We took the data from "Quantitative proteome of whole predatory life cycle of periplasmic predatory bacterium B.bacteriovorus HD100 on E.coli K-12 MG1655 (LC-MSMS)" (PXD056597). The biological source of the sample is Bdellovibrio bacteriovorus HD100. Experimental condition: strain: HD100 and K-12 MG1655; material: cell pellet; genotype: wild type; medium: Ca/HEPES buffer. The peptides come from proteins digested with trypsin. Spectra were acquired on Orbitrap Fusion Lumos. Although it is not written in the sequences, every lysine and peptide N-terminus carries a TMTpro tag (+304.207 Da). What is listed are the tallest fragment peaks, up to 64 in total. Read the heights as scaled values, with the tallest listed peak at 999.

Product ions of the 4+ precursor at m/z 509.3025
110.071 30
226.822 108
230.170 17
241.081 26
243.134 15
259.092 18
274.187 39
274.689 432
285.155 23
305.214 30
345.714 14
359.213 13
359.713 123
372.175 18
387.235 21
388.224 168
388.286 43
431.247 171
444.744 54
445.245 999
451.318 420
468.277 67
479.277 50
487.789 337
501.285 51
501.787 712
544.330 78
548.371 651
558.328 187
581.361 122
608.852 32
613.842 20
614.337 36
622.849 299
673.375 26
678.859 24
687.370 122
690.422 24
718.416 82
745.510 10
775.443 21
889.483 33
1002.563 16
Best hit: YLHGNLLEELPK - high, 99%
Modified residues: only the fixed ones; Calculated mass: 2033.1807 Da; Cleavages seen: 11 of 11; Taxon: Bdellovibrio bacteriovorus; Order not fixed by the main ion series: none
Peak assignments: imm H 110.071, EE-H2O internal 241.081, LE internal 243.134, EE internal 259.092, y2++ 274.689, GNL internal 285.155, intact tag 305.214, b3++ 359.713, LEE internal 372.175, y4-NH3++ 387.235, b4++ 388.224, b5++ 445.245, y1 451.318, b1 468.277, b6++ 501.787, y2 548.371, b7++ 558.328, b2 581.361, b8-H2O++ 613.842, b8-NH3++ 614.337, b8++ 622.849, b9-NH3++ 678.859, b9++ 687.370, a3 690.422, b3 718.416, b4 775.443, b5 889.483, b6 1002.563